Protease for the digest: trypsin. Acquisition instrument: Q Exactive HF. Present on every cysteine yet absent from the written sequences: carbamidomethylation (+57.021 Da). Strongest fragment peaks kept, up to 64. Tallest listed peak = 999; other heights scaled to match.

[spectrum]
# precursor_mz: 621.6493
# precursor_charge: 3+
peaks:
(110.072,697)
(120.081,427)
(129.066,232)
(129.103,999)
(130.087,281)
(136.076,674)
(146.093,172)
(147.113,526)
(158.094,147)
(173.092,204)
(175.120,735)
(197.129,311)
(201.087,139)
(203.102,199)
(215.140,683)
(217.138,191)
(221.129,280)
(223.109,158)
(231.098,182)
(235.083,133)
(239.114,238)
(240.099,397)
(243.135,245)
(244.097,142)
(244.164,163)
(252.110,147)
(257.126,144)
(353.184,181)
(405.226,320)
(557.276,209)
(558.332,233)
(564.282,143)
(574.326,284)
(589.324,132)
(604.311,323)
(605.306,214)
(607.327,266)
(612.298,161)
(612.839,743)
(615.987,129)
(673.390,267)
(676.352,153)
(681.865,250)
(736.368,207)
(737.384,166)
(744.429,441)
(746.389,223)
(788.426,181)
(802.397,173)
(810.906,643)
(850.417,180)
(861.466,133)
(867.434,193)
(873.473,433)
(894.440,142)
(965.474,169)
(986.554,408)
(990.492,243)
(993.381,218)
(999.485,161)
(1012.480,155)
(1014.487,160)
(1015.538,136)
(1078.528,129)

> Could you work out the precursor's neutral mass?
Take the m/z, subtract 1.00728, multiply what remains by 3, and you get 1861.926 Da.

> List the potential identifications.
ELEELRDKNESLTMR
Match confidence: secure

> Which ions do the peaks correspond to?
y1: 175.120
a2: 215.140
y13^2+: 810.906
y5: 607.327
y11^2+: 681.865
b2: 243.135
y12^2+: 746.389
y6: 736.368
y7: 850.417
y13-NH3^2+: 802.397
y12-H2O^2+: 737.384
y1-NH3: 158.094
b9^2+: 564.282
y5-H2O: 589.324

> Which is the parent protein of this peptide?
Nuclear mitotic apparatus protein 1 (NUMA1, Q14980), residues 277 to 291.

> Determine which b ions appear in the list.
b2 and b9.